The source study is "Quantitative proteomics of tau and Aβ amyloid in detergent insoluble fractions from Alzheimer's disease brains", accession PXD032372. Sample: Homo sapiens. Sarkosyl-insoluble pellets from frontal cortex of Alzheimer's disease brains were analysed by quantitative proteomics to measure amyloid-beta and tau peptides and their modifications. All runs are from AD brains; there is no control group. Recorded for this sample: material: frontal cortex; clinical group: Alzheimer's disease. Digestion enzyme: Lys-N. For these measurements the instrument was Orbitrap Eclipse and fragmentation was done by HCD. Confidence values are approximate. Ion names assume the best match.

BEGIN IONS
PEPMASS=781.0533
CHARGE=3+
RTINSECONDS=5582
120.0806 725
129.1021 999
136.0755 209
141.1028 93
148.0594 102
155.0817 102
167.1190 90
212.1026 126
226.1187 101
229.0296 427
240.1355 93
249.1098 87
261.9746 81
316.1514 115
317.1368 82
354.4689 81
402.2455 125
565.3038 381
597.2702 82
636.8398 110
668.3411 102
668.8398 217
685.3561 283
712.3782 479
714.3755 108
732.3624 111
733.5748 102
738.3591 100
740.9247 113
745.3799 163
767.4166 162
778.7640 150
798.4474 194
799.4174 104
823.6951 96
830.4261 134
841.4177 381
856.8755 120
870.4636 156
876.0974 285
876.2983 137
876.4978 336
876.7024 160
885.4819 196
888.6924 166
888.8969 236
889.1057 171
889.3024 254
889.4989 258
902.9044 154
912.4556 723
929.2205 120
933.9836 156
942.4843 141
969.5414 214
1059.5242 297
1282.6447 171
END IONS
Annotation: 402.2455 (y3); 565.3038 (y4); 712.3782 (y5); 841.4177 (y6); 912.4556 (y7); 1059.5242 (y8); 738.3591 (y19+++); 685.3561 (b6); 798.4474 (b7); 885.4819 (b8); 942.4843 (b9); 1282.6447 (b12); 240.1355 (b2-H2O); 120.0806 (F immonium); 136.0755 (Y immonium)
Possible identities:
  KEELNAISGPNEFAEFYNRL - high, 99%
PTMs: none
Chemical formula: C105H157N27O34
Calculated mass: 2340.1386 Da
Mass error: -0.2 ppm
Backbone bonds with an ion: 11 of 19
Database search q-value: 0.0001
From protein: Splicing factor 3A subunit 3 (SF3A3, Q12874)
Taxon: Homo sapiens
Measured neutral mass: 2340.138 Da
Order not shown by the fragments: E2-A6, P10-E12, N18-L20